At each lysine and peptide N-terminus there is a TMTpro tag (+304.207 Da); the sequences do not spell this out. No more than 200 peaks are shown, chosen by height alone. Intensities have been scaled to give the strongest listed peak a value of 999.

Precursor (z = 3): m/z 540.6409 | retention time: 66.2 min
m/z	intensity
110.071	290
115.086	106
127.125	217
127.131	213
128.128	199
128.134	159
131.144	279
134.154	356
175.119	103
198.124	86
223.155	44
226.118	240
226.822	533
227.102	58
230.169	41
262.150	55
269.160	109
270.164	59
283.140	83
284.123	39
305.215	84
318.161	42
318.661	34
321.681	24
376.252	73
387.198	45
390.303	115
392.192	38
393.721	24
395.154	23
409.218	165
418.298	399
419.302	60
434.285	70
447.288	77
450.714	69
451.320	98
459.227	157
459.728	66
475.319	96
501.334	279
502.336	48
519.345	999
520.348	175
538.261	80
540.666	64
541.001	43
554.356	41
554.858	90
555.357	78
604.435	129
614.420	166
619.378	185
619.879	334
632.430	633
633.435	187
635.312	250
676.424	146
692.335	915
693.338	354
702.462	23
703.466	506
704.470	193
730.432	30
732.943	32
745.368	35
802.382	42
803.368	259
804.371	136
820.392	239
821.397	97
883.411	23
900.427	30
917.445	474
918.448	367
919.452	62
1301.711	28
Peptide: ITIAPQGPEFSR - 0.99
Modified residues: only the fixed ones | Monoisotopic mass: 1618.9003 Da | Mass error: +0.3 ppm | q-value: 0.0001 | Residues the ladder does not order: none
Fragment ions: 175.119 (y1+), 262.150 (y2+), 409.218 (y3+), 538.261 (y4+), 635.312 (y5+), 318.161 (y5++), 692.335 (y6+), 820.392 (y7+), 917.445 (y8+), 459.227 (y8++), 418.298 (b1+), 519.345 (b2+), 632.430 (b3+), 703.466 (b4+), 392.192 (y3-NH3+), 802.382 (y7-H2O+), 803.368 (y7-NH3+), 900.427 (y8-NH3+), 450.714 (y8-NH3++), 501.334 (b2-H2O+), 614.420 (b3-H2O+), 390.303 (a1+), 604.435 (a3+), 198.124 (internal PQ-CO), 226.118 (internal PQ), 227.102 (internal PE), 283.140 (internal PQG), 284.123 (internal GPE), 305.215 (whole tag), 127.125 (reporter ion), 127.131 (reporter ion), 128.128 (reporter ion), 128.134 (reporter ion), 131.144 (reporter ion), 134.154 (reporter ion), 318.661 (y5++ isotope), 419.302 (b1+ isotope), 459.728 (y8++ isotope), 502.336 (b2-H2O+ isotope), 520.348 (b2+ isotope), 633.435 (b3+ isotope), 693.338 (y6+ isotope), 704.470 (b4+ isotope), 804.371 (y7-NH3+ isotope), 821.397 (y7+ isotope), 918.448 (y8+ isotope), 919.452 (y8+ 2nd isotope)

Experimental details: Protein digestion was performed with trypsin. The spectra were recorded on Orbitrap Fusion Lumos.